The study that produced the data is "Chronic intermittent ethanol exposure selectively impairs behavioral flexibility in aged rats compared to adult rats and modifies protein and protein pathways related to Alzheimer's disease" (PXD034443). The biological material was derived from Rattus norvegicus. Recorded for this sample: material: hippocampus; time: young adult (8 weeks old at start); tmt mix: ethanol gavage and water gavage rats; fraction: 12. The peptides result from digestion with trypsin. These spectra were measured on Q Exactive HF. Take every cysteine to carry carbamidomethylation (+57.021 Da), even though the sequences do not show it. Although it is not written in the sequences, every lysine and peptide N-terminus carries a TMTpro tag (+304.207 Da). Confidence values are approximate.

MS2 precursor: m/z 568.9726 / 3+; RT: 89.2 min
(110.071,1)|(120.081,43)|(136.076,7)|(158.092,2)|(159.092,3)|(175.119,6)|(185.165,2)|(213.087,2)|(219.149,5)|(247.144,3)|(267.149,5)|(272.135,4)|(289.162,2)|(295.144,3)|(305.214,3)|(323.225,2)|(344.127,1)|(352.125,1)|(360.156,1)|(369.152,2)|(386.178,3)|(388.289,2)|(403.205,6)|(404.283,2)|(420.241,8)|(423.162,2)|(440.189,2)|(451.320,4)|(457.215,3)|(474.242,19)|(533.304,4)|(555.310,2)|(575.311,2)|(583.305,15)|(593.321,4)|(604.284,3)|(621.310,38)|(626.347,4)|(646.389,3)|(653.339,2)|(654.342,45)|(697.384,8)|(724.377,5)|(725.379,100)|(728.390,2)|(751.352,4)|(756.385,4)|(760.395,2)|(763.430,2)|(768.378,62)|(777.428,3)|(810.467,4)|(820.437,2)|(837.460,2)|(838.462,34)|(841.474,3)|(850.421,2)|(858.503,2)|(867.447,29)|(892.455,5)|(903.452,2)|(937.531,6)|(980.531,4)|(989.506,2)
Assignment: DYAAIVFFANNR (prob. 0.99)
Monoisotopic mass: 1703.8956 Da | Precursor error: +0.2 ppm | Cleavages seen: 11 of 11 | Protein: Fibroblast growth factor (Acidic) intracellular binding protein, isoform CRA_d (Fibp, A6HZ60) | Neutral mass: 1703.896 Da | Order taken from the database: none
Peak annotations: [(175.119, "y1"), (289.162, "y2"), (403.205, "y3"), (474.242, "y4"), (621.310, "y5"), (768.378, "y6"), (867.447, "y7"), (980.531, "y8"), (420.241, "b1"), (583.305, "b2"), (654.342, "b3"), (725.379, "b4"), (838.462, "b5"), (937.531, "b6"), (158.092, "y1-NH3"), (272.135, "y2-NH3"), (386.178, "y3-NH3"), (457.215, "y4-NH3"), (604.284, "y5-NH3"), (751.352, "y6-NH3"), (850.421, "y7-NH3"), (555.310, "a2"), (626.347, "a3"), (697.384, "a4"), (810.467, "a5"), (219.149, "VF-CO internal"), (247.144, "VF internal"), (267.149, "FF-CO internal"), (295.144, "FF internal"), (120.081, "immonium F"), (136.076, "immonium Y"), (305.214, "cleaved tag")]